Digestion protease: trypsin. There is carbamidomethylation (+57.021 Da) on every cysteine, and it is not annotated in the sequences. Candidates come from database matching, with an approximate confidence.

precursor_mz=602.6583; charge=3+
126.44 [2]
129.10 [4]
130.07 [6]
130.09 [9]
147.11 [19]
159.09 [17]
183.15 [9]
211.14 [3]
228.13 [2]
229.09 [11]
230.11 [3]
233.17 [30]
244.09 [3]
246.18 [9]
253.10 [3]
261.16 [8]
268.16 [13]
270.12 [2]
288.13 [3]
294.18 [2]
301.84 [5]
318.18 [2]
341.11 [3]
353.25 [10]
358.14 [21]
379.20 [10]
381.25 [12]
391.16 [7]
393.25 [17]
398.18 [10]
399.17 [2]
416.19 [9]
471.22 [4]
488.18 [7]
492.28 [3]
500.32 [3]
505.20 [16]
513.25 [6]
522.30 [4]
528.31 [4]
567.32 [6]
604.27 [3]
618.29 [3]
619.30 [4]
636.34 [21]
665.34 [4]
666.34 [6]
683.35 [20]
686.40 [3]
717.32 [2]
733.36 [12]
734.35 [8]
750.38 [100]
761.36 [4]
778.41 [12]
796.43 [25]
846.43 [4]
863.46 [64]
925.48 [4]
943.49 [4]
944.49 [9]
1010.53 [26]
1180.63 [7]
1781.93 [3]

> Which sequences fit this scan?
WTQPLGLFINNEFVK - 99%

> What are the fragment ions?
147.11 -> y1, 246.18 -> y2, 393.25 -> y3, 522.30 -> y4, 636.34 -> y5, 750.38 -> y6, 863.46 -> y7, 1010.53 -> y8, 1180.63 -> y10, 288.13 -> b2, 416.19 -> b3, 513.25 -> b4, 683.35 -> b6, 796.43 -> b7, 129.10 -> y1-H2O, 130.09 -> y1-NH3, 619.30 -> y5-NH3, 733.36 -> y6-NH3, 846.43 -> y7-NH3, 270.12 -> b2-H2O, 398.18 -> b3-H2O, 399.17 -> b3-NH3, 665.34 -> b6-H2O, 778.41 -> b7-H2O, 925.48 -> b8-H2O, 183.15 -> int. PL-CO, 211.14 -> int. PL, 228.13 -> int. IN, 229.09 -> int. NN, 230.11 -> int. TQ, 233.17 -> int. LF-CO, 244.09 -> int. NE, 261.16 -> int. LF, 268.16 -> int. PLG, 318.18 -> int. GLF, 358.14 -> int. NNE, 381.25 -> int. PLGL, 391.16 -> int. NEF, 471.22 -> int. INNE, 505.20 -> int. NNEF, 159.09 -> immonium W

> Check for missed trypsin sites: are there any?
No missed cleavages.

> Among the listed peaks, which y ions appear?
y1, y2, y3, y4, y5, y6, y7, y8 and y10.

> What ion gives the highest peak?
Identity of m/z 750.38: y6 - the last 6 residues (NNEFVK), charge 1+.